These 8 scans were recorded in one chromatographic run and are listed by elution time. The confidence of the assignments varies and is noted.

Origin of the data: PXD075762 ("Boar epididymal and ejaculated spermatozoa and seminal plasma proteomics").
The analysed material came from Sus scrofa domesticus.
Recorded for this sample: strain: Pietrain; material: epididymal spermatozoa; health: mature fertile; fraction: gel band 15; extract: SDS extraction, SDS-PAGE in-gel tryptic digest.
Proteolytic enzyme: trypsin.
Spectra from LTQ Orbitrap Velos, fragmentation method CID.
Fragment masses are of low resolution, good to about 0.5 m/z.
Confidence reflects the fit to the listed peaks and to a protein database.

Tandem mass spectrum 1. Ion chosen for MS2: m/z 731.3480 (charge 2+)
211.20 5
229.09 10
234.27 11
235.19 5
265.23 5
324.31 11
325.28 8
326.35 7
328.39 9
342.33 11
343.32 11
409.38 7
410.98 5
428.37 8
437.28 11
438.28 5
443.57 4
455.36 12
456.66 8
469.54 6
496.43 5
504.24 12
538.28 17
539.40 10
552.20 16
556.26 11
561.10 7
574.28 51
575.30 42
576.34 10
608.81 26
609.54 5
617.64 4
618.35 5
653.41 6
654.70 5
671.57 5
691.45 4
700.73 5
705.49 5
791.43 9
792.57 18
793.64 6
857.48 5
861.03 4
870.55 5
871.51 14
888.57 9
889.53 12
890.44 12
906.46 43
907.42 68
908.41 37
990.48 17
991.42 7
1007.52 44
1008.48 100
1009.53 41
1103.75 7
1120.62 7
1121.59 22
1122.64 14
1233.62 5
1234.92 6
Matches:
1) EVLLTN[Deamidated]GC[Carbamidomethyl]PGGESK (near certain)
From protein: Sperm acrosome membrane-associated protein 1 (SPACA1, D5K8A9); Stretches of unproven order: E1-V2, G7-C8, P9-E12, S13-K14
Fragment assignments: y2 +SK = 234.27, y6 = 574.28, y8 +GC[Carbamidomethyl] = 791.43, y9 +N[Deamidated] = 906.46, y10 +T = 1007.52, y10 2+ = 504.24, y11 +L = 1120.62, y12 +L = 1233.62, b2 +EV = 229.09, b3 +L = 342.33, b4 +L = 455.36, b6 +TN[Deamidated] = 671.57, b8 +GC[Carbamidomethyl] = 888.57, y10-NH3 = 990.48, b2-H2O = 211.20, b3-H2O = 324.31, b4-H2O = 437.28, b5-H2O = 538.28, b6-H2O = 653.41, b8-H2O = 870.55, b8-NH3 = 871.51, y10-NH3 isotope = 991.42

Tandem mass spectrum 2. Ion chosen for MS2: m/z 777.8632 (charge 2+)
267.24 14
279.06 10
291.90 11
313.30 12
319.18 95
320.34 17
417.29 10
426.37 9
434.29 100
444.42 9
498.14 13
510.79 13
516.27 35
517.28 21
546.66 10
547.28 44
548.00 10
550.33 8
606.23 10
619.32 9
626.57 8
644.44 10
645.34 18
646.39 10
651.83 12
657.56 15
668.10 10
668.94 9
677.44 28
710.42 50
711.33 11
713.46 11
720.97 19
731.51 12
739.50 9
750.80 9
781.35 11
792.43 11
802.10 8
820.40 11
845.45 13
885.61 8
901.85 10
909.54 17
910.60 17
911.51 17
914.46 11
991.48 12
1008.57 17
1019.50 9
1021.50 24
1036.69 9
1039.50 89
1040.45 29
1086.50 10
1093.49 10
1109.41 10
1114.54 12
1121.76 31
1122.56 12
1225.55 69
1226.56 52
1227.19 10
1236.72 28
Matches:
1) NSKWEEAYIN[Deamidated]SGR (near certain)
From protein: PMIS2 transmembrane protein (A0A8D0Z5A1); Stretches of unproven order: S11-R13
Fragment assignments: y3 +SGR = 319.18, y4 +N[Deamidated] = 434.29, y5 +I = 547.28, y6 +Y = 710.42, y7 +A = 781.35, y8 +E = 910.60, y9 +E = 1039.50, y10 +W = 1225.55, y11 2+ +K = 677.44, y12 2+ +S = 720.97, b4 = 516.27, b5 +E = 645.34, b7 +EA = 845.45, b8 +Y = 1008.57, b9 +I = 1121.76, b10 +N[Deamidated] = 1236.72, y4-NH3 = 417.29, y9-H2O = 1021.50, b3-NH3 = 313.30, b8-NH3 = 991.48, b5 isotope = 646.39, y6 isotope = 711.33, y9 isotope = 1040.45, y10 isotope = 1226.56

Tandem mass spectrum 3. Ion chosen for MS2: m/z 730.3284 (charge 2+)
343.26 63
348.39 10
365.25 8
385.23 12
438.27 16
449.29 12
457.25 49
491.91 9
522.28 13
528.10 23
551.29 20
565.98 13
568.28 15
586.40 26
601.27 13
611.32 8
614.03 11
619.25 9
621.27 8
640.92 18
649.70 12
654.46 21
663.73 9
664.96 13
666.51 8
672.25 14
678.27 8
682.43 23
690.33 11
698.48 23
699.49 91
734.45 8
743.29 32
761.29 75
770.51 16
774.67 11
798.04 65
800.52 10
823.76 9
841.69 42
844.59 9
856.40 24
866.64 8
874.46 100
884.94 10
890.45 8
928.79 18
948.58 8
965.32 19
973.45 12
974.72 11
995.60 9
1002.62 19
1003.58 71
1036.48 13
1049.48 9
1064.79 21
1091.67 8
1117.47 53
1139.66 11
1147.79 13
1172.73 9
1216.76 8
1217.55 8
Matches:
1) ESC[Carbamidomethyl]GGQAAIENPNL (very likely)
Stretches of unproven order: E1-Q6, P12-L14
Fragment assignments: y3 +PNL = 343.26, y4 +N = 457.25, y5 +E = 586.40, y6 +I = 699.49, y7 +A = 770.51, y8 +A = 841.69, b6 = 619.25, b7 +A = 690.33, b8 +A = 761.29, b9 +I = 874.46, b10 +E = 1003.58, b11 +N = 1117.47, y5-H2O = 568.28, y6-NH3 = 682.43, b6-H2O = 601.27, b7-H2O = 672.25, b8-H2O = 743.29, b9-H2O = 856.40

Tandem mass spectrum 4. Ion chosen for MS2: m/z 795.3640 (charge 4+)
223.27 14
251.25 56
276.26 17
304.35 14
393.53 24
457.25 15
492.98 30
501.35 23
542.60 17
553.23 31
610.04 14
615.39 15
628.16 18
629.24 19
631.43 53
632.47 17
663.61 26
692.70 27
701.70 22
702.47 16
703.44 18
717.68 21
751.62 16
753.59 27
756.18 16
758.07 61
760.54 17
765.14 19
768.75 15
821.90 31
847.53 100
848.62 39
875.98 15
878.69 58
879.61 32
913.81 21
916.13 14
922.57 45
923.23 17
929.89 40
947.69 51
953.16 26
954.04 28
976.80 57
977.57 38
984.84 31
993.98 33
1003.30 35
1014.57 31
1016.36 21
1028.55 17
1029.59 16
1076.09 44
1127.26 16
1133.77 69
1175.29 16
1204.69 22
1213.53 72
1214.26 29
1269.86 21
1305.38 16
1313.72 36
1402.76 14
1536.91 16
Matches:
1) HLAAC[Carbamidomethyl]SLC[Carbamidomethyl]DFC[Carbamidomethyl]SLKLEQ[Deamidated]C[Carbamidomethyl]HSETNLQR (toss-up)
2) HLAAC[Carbamidomethyl]SLC[Carbamidomethyl]DFC[Carbamidomethyl]SLKLEQC[Carbamidomethyl]HSETNLQR selected as M+1 (long shot)
3) HLAAC[Carbamidomethyl]SLC[Carbamidomethyl]DFC[Carbamidomethyl]SLKLEQC[Carbamidomethyl]HSETN[Deamidated]LQR (long shot)
4) HLAAC[Carbamidomethyl]SLC[Carbamidomethyl]DFC[Carbamidomethyl]SLKLEQC[Carbamidomethyl]HSETNLQ[Deamidated]R (long shot)
Fragment assignments under the best match: y5 = 631.43, y6 +E = 760.54, y7 +S = 847.53, y8 2+ +H = 492.98, y11 +EQ[Deamidated]C[Carbamidomethyl] = 1402.76, y15 2+ = 922.57, y15 3+ = 615.39, y17 2+ +FC[Carbamidomethyl] = 1076.09, y18 2+ +D = 1133.77, y18 3+ = 756.18, y19 2+ +C[Carbamidomethyl] = 1213.53, y21 2+ +SL = 1313.72, y22 3+ +C[Carbamidomethyl] = 929.89, y24 3+ +AA = 976.80, y25 3+ +L = 1014.57, b2 +HL = 251.25, b5 +AAC[Carbamidomethyl] = 553.23, b7 +SL = 753.59, b8 2+ +C[Carbamidomethyl] = 457.25, b9 +D = 1028.55, b13 2+ = 768.75, y19-H2O 2+ = 1204.69, b3-H2O = 304.35, a2 = 223.27, y5 isotope = 632.47, y7 isotope = 848.62

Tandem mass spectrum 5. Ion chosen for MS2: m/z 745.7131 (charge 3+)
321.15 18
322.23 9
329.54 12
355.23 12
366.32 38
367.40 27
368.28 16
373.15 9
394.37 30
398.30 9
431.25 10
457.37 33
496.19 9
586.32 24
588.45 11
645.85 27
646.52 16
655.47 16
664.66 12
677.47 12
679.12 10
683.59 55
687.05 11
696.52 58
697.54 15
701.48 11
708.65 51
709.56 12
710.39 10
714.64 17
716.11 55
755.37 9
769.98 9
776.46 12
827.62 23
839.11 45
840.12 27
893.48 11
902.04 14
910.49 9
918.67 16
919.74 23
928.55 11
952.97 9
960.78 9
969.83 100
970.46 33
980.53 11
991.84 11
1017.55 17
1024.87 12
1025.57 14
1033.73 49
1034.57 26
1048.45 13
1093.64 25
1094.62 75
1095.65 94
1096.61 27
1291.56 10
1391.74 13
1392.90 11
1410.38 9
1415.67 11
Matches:
1) APQTC[Carbamidomethyl]WVTGWGYLKEKGPR selected as M+1 (near certain)
Stretches of unproven order: A1-P2, W6-V7, G9-Y12, K16-R19
Fragment assignments: y4 = 457.37, y5 +E = 586.32, y6 +K = 714.64, y7 +L = 827.62, y11 2+ = 645.85, y11 3+ = 431.25, y12 +T = 1391.74, y12 2+ = 696.52, y14 2+ +WV = 839.11, y16 2+ +TC[Carbamidomethyl] = 969.83, y17 2+ +Q = 1033.73, b4 = 398.30, y12 isotope = 1392.90

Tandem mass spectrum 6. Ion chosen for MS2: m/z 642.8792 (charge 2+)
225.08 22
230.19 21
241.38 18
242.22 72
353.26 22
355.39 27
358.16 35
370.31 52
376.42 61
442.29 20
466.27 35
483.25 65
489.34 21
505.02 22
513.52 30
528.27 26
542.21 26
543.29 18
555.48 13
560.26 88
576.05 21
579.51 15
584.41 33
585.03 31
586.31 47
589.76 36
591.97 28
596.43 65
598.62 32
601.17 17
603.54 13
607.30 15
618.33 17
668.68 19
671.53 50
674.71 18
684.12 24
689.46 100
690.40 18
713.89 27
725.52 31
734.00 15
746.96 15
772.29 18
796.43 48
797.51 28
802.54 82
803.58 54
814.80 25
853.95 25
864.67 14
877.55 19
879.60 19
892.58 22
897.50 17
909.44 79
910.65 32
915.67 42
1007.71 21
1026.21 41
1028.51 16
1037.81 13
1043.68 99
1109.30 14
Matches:
1) LQQLIEALKGTA (near certain)
Stretches of unproven order: G10-T11
Fragment assignments: y4 = 376.42, y5 +L = 489.34, y6 +A = 560.26, y7 +E = 689.46, y8 +I = 802.54, y9 +L = 915.67, y10 +Q = 1043.68, y11 2+ +Q = 586.31, b2 +LQ = 242.22, b3 +Q = 370.31, b4 +L = 483.25, b5 +I = 596.43, b6 +E = 725.52, b7 +A = 796.43, b9 +LK = 1037.81, b11 2+ +GT = 598.62, y3-H2O = 230.19, b3-NH3 = 353.26, b5-NH3 = 579.51, b8-NH3 = 892.58, y7 isotope = 690.40, b7 isotope = 797.51, y8 isotope = 803.58

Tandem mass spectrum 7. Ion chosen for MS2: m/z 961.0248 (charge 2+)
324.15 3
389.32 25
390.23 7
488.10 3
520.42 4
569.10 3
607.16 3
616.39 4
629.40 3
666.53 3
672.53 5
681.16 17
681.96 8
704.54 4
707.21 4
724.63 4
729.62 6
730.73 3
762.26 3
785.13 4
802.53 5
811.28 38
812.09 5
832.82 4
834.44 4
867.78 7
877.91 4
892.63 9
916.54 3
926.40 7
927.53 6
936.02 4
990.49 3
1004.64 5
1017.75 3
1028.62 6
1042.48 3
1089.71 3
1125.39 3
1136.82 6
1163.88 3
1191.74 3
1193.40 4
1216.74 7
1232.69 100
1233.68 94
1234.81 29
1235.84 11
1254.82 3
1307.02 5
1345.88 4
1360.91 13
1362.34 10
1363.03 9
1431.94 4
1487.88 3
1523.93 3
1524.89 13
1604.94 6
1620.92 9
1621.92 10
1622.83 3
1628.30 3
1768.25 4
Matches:
1) VSIPYKPNEYLQVTLR selected as M+1 (toss-up)
2) VSIPYKPN[Deamidated]EYLQVTLR (long shot)
3) VSIPYKPNEYLQ[Deamidated]VTLR (long shot)
Fragment assignments under the best match: y3 +TLR = 389.32, y5 +QV = 616.39, y6 +L = 729.62, y7 +Y = 892.63, y10 +PNE = 1232.69, y11 +K = 1360.91, y11 2+ = 681.16, y12 +Y = 1523.93, y13 +P = 1620.92, y13 2+ = 811.28, y14 2+ +I = 867.78, b9 = 1028.62, b10 +Y = 1191.74, y8-NH3 = 1004.64, a14 = 1604.94, y3 isotope = 390.23, y6 isotope = 730.73, y10 isotope = 1233.68, y13 isotope = 1621.92

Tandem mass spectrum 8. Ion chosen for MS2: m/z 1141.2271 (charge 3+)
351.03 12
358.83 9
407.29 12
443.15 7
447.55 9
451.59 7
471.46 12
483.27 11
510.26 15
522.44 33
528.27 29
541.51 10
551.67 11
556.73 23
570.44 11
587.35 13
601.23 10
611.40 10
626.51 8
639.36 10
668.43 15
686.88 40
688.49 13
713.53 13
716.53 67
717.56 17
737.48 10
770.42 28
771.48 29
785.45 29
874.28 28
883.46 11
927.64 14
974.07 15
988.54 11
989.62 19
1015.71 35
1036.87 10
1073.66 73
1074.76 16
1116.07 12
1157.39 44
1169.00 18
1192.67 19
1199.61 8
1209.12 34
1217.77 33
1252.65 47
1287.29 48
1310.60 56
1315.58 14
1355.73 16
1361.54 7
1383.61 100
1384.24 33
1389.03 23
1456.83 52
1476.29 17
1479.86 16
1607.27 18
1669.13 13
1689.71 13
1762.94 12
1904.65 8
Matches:
1) LDNQGKFNAWTAQSNSASEWLQ[Deamidated]IDLGSQRR (long shot)
2) LDNQGKFN[Deamidated]AWTAQSNSASEWLQIDLGSQRR (long shot)
3) LDNQGKFNAWTAQ[Deamidated]SNSASEWLQIDLGSQRR (long shot)
4) LDNQGKFNAWTAQSNSASEWLQIDLGSQ[Deamidated]RR (long shot)
Fragment assignments under the best match: y6 = 716.53, y6 2+ = 358.83, y9 +Q[Deamidated]ID = 1073.66, y15 2+ = 874.28, y21 2+ = 1217.77, y23 2+ +NA = 1310.60, y24 2+ +F = 1383.61, y26 2+ +GK = 1476.29, b4 = 471.46, b5 +G = 528.27, b9 = 988.54, b16 = 1762.94, y8-NH3 = 927.64, y11-NH3 = 1355.73, b5-H2O = 510.26, b6-NH3 = 639.36, b7-H2O = 785.45, b13-H2O = 1456.83, b23-H2O 2+ = 1287.29, a4 = 443.15, y11 2+ or y18-H2O 3+ = 686.88, y6 isotope = 717.56, y9 isotope = 1074.76